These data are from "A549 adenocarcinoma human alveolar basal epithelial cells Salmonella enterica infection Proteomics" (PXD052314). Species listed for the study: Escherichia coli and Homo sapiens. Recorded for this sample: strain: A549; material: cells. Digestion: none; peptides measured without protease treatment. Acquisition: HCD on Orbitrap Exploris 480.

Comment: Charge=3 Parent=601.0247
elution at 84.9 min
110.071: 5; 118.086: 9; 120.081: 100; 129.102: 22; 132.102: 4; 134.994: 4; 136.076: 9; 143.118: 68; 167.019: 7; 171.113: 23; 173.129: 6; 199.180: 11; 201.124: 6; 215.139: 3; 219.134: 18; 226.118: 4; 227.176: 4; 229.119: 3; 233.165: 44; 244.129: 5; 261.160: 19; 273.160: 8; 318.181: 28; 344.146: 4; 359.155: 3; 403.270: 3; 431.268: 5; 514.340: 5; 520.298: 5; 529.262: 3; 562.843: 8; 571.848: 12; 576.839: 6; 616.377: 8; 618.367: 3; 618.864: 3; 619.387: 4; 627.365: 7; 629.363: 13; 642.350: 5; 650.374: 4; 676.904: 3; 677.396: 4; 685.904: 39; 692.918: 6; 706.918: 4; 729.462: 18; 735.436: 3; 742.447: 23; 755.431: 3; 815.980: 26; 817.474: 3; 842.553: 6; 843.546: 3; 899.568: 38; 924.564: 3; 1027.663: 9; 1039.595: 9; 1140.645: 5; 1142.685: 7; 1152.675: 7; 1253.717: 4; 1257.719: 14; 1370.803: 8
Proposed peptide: GLFIIDDKGILRQITV, firm
Mods: none; Molecular formula: C83H141N21O23; Cleavages seen: 12 of 15; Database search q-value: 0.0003; Protein: Peroxiredoxin-1 (PRDX1, Q06830); Position in protein: 129-144; Species: Homo sapiens; Order not fixed by the main ion series: G1-L2, R12-I14
Ion assignments: 118.086 (y1 +V); 219.134 (y2 +T); 616.377 (y5 +RQI); 729.462 (y6 +L); 842.553 (y7 +I); 899.568 (y8 +G); 1027.663 (y9 +K); 514.340 (y9^2+); 1142.685 (y10 +D); 571.848 (y10^2+); 1257.719 (y11 +D); 629.363 (y11^2+); 1370.803 (y12 +I); 685.904 (y12^2+); 742.447 (y13^2+ +I); 815.980 (y14^2+ +F); 171.113 (b2 +GL); 318.181 (b3 +F); 431.268 (b4 +I); 201.124 (y2-H2O); 562.843 (y10-H2O^2+); 676.904 (y12-H2O^2+); 677.396 (y12-NH3^2+); 143.118 (a2); 403.270 (a4); 199.180 (II-CO internal); 215.139 (IT internal); 227.176 (II internal); 229.119 (ID internal); 233.165 (LF-CO internal); 244.129 (DK internal); 261.160 (LF internal); 344.146 (IDD internal); 359.155 (DDK internal); 120.081 (imm(F))